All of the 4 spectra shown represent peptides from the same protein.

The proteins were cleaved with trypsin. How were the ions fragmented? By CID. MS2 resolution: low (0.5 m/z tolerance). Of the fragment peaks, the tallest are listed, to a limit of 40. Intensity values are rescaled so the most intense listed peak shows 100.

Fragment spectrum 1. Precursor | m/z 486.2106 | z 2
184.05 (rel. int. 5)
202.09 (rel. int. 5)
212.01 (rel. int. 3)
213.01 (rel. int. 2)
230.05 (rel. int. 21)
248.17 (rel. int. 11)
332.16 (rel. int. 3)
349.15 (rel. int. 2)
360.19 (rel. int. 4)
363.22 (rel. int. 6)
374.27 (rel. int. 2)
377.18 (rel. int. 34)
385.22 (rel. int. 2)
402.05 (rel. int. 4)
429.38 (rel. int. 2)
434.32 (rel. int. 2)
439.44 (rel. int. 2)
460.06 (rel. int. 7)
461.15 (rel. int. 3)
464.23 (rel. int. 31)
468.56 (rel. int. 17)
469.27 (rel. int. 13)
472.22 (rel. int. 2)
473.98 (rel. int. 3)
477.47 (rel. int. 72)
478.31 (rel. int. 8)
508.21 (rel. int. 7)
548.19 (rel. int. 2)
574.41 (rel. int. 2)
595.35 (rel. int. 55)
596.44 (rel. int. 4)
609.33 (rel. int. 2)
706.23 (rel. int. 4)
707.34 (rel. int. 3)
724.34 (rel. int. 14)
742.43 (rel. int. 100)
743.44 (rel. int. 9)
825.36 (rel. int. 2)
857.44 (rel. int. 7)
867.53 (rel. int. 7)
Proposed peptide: NDFMTDTK (0.99)
Explained peaks:
184.05 (rel. int. 5) = none
202.09 (rel. int. 5) = a2+
212.01 (rel. int. 3) = b2-H2O+
213.01 (rel. int. 2) = none
230.05 (rel. int. 21) = b2+
248.17 (rel. int. 11) = y2+
332.16 (rel. int. 3) = none
349.15 (rel. int. 2) = a3+
360.19 (rel. int. 4) = b3-NH3+
363.22 (rel. int. 6) = y3+
374.27 (rel. int. 2) = none
377.18 (rel. int. 34) = b3+
385.22 (rel. int. 2) = none
402.05 (rel. int. 4) = none
429.38 (rel. int. 2) = y7++
434.32 (rel. int. 2) = none
439.44 (rel. int. 2) = none
460.06 (rel. int. 7) = none
461.15 (rel. int. 3) = none
464.23 (rel. int. 31) = y4+
468.56 (rel. int. 17) = none
469.27 (rel. int. 13) = none
472.22 (rel. int. 2) = none
473.98 (rel. int. 3) = none
477.47 (rel. int. 72) = parent-H2O++
478.31 (rel. int. 8) = none
508.21 (rel. int. 7) = b4+
548.19 (rel. int. 2) = none
574.41 (rel. int. 2) = none
595.35 (rel. int. 55) = y5+
596.44 (rel. int. 4) = y5+ isotope
609.33 (rel. int. 2) = b5+
706.23 (rel. int. 4) = b6-H2O+
707.34 (rel. int. 3) = none
724.34 (rel. int. 14) = b6+ or y6-H2O+
742.43 (rel. int. 100) = y6+
743.44 (rel. int. 9) = y6+ isotope
825.36 (rel. int. 2) = b7+
857.44 (rel. int. 7) = y7+
867.53 (rel. int. 7) = none

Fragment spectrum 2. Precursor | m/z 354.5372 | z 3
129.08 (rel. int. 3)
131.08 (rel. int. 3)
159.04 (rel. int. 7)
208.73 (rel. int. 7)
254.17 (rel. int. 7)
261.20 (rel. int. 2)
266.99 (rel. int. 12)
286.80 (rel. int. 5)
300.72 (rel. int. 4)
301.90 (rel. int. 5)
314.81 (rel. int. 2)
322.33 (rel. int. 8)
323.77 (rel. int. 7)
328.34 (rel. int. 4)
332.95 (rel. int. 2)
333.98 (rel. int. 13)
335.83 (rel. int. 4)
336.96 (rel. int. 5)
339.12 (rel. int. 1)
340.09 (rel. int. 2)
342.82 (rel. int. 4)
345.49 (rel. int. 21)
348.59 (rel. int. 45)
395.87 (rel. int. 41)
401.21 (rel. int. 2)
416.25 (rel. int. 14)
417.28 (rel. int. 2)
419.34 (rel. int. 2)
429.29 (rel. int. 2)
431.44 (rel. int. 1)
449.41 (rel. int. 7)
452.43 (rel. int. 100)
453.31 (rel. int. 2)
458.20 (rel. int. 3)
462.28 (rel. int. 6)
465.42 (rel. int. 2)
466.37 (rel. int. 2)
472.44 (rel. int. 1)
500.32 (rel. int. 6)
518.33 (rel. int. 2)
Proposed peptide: GTLFVKPGDK (0.99)
Explained peaks:
129.08 (rel. int. 3) = none
131.08 (rel. int. 3) = a2+
159.04 (rel. int. 7) = b2+
208.73 (rel. int. 7) = none
254.17 (rel. int. 7) = b3-H2O+
261.20 (rel. int. 2) = none
266.99 (rel. int. 12) = none
286.80 (rel. int. 5) = none
300.72 (rel. int. 4) = none
301.90 (rel. int. 5) = none
314.81 (rel. int. 2) = none
322.33 (rel. int. 8) = y6++
323.77 (rel. int. 7) = b6++
328.34 (rel. int. 4) = none
332.95 (rel. int. 2) = none
333.98 (rel. int. 13) = none
335.83 (rel. int. 4) = none
336.96 (rel. int. 5) = none
339.12 (rel. int. 1) = none
340.09 (rel. int. 2) = none
342.82 (rel. int. 4) = none
345.49 (rel. int. 21) = none
348.59 (rel. int. 45) = parent-H2O+++
395.87 (rel. int. 41) = y7++
401.21 (rel. int. 2) = none
416.25 (rel. int. 14) = y4+
417.28 (rel. int. 2) = y4+ isotope
419.34 (rel. int. 2) = none
429.29 (rel. int. 2) = none
431.44 (rel. int. 1) = none
449.41 (rel. int. 7) = none
452.43 (rel. int. 100) = y8++
453.31 (rel. int. 2) = none
458.20 (rel. int. 3) = b9++
462.28 (rel. int. 6) = none
465.42 (rel. int. 2) = none
466.37 (rel. int. 2) = none
472.44 (rel. int. 1) = none
500.32 (rel. int. 6) = none
518.33 (rel. int. 2) = b5+

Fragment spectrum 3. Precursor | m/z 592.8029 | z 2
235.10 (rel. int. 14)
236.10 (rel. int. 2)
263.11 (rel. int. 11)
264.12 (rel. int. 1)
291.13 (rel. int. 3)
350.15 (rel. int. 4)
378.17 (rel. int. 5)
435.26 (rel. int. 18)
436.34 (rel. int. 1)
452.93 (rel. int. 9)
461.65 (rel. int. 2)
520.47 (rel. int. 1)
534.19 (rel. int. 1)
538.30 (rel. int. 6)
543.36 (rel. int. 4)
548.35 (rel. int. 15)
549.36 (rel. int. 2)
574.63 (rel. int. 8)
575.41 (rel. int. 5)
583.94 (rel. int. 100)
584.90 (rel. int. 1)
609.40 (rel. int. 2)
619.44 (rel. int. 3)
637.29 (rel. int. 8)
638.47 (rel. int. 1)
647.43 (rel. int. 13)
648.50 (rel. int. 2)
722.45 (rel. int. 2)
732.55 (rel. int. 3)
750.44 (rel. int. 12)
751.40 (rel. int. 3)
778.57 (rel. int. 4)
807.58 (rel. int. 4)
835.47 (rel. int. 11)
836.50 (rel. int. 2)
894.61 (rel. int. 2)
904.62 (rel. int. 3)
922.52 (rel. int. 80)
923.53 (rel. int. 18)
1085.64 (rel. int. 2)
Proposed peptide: VYSGMVIGSSGK (0.99)
Explained peaks:
235.10 (rel. int. 14) = a2+
236.10 (rel. int. 2) = none
263.11 (rel. int. 11) = b2+
264.12 (rel. int. 1) = none
291.13 (rel. int. 3) = y3+
350.15 (rel. int. 4) = b3+
378.17 (rel. int. 5) = y4+
435.26 (rel. int. 18) = y5+
436.34 (rel. int. 1) = y5+ isotope
452.93 (rel. int. 9) = y10-H2O++
461.65 (rel. int. 2) = none
520.47 (rel. int. 1) = none
534.19 (rel. int. 1) = none
538.30 (rel. int. 6) = b5+
543.36 (rel. int. 4) = y11++
548.35 (rel. int. 15) = y6+
549.36 (rel. int. 2) = y6+ isotope
574.63 (rel. int. 8) = none
575.41 (rel. int. 5) = none
583.94 (rel. int. 100) = parent-H2O++
584.90 (rel. int. 1) = none
609.40 (rel. int. 2) = none
619.44 (rel. int. 3) = b6-H2O+
637.29 (rel. int. 8) = b6+
638.47 (rel. int. 1) = b6+ isotope
647.43 (rel. int. 13) = y7+
648.50 (rel. int. 2) = y7+ isotope
722.45 (rel. int. 2) = a7+
732.55 (rel. int. 3) = b7-H2O+
750.44 (rel. int. 12) = b7+
751.40 (rel. int. 3) = b7+ isotope
778.57 (rel. int. 4) = y8+
807.58 (rel. int. 4) = b8+
835.47 (rel. int. 11) = y9+
836.50 (rel. int. 2) = y9+ isotope
894.61 (rel. int. 2) = b9+
904.62 (rel. int. 3) = y10-H2O+
922.52 (rel. int. 80) = y10+
923.53 (rel. int. 18) = y10+ isotope
1085.64 (rel. int. 2) = none

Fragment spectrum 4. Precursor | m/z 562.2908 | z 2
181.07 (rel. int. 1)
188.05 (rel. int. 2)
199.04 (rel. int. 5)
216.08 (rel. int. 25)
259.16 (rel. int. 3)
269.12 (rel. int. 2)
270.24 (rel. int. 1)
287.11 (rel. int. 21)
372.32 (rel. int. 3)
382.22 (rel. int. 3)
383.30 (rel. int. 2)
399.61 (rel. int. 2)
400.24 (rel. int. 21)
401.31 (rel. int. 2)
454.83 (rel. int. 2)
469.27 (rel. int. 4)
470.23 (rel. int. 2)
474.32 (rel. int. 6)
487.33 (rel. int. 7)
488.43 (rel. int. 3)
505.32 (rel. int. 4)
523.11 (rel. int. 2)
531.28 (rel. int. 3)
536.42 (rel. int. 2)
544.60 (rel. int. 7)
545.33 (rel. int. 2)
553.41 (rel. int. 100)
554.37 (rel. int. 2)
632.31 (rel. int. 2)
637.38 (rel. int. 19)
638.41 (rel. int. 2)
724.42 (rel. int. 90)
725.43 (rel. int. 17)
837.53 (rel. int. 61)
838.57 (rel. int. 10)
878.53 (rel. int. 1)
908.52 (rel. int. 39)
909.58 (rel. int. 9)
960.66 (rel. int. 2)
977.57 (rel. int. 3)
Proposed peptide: NTAISYNNVK (0.99)
Explained peaks:
181.07 (rel. int. 1) = none
188.05 (rel. int. 2) = a2+
199.04 (rel. int. 5) = b2-NH3+
216.08 (rel. int. 25) = b2+
259.16 (rel. int. 3) = a3+
269.12 (rel. int. 2) = b3-H2O+
270.24 (rel. int. 1) = none
287.11 (rel. int. 21) = b3+
372.32 (rel. int. 3) = a4+
382.22 (rel. int. 3) = b4-H2O+
383.30 (rel. int. 2) = none
399.61 (rel. int. 2) = none
400.24 (rel. int. 21) = b4+
401.31 (rel. int. 2) = b4+ isotope
454.83 (rel. int. 2) = none
469.27 (rel. int. 4) = b5-H2O+
470.23 (rel. int. 2) = none
474.32 (rel. int. 6) = y4+
487.33 (rel. int. 7) = b5+
488.43 (rel. int. 3) = b5+ isotope
505.32 (rel. int. 4) = y9++
523.11 (rel. int. 2) = none
531.28 (rel. int. 3) = none
536.42 (rel. int. 2) = none
544.60 (rel. int. 7) = none
545.33 (rel. int. 2) = none
553.41 (rel. int. 100) = parent-H2O++
554.37 (rel. int. 2) = none
632.31 (rel. int. 2) = b6-H2O+
637.38 (rel. int. 19) = y5+
638.41 (rel. int. 2) = y5+ isotope
724.42 (rel. int. 90) = y6+
725.43 (rel. int. 17) = y6+ isotope
837.53 (rel. int. 61) = y7+
838.57 (rel. int. 10) = y7+ isotope
878.53 (rel. int. 1) = b8+
908.52 (rel. int. 39) = y8+
909.58 (rel. int. 9) = y8+ isotope
960.66 (rel. int. 2) = none
977.57 (rel. int. 3) = b9+

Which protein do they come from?
Large ribosomal subunit assembly factor BipA (bipA, A0A1M6AWE5, Butyrivibrio fibrisolvens).

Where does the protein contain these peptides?
NTAISYNNVK (63-72), NDFMTDTK (459-466), GTLFVKPGDK (513-522), VYSGMVIGSSGK (523-534).

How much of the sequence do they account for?
40 of 611 residues, which is 7%.